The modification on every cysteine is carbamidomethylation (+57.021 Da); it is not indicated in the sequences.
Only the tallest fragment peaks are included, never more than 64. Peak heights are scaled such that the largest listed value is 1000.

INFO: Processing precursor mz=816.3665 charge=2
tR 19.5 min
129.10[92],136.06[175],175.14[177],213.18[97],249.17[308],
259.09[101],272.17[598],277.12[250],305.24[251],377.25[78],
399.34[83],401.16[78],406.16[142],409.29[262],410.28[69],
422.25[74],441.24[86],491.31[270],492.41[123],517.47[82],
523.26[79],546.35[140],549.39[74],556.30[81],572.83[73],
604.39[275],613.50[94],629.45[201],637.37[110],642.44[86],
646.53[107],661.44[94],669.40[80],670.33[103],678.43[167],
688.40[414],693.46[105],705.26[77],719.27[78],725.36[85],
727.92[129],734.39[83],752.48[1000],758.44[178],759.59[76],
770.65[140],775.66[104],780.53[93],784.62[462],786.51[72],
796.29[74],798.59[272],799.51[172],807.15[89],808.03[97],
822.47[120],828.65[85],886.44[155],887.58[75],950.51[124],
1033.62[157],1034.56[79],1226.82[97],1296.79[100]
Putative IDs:
#1 LYEEFQEM(+15.99)HHPR (very high)
Monoisotopic mass: 1630.7198 Da | Precursor error: -0.8 ppm | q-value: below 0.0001 | Organism: Toxoplasma gondii | Measured neutral mass: 1630.718 Da
Fragment matches: 136.06 -> Y immonium | 175.14 -> y1 | 249.17 -> a2 | 259.09 -> b2-H2O | 272.17 -> y2 | 277.12 -> b2 | 406.16 -> b3 | 409.29 -> y3 | 410.28 -> y3 isotope | 546.35 -> y4 | 549.39 -> y8++ | 669.40 -> y10-H2O++ | 678.43 -> y10++ | 693.46 -> y5 | 822.47 -> y6 | 950.51 -> y7

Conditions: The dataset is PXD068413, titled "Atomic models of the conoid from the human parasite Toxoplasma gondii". Organism of origin: Toxoplasma gondii. The protease used was trypsin. Acquired on Orbitrap Eclipse. Low-resolution MS/MS; allow 0.5 m/z on fragment masses.